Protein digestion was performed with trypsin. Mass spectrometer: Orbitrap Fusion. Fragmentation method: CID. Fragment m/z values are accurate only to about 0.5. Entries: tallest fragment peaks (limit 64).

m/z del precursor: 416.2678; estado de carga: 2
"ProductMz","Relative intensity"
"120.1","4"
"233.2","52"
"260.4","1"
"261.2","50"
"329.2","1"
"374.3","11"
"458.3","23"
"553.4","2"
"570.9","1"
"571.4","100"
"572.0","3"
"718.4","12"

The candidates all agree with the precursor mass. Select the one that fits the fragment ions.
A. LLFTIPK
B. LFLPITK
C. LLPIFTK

B
For the b and y ions, the match counts are 3 for A, 5 for B and 1 for C.

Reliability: 99%
Peak annotations: 571.4 [y5], 233.2 [a2], 261.2 [b2], 458.3 [y4], 718.4 [y6], 374.3 [b3], 120.1 [Imm-F], 553.4 [y5-H2O]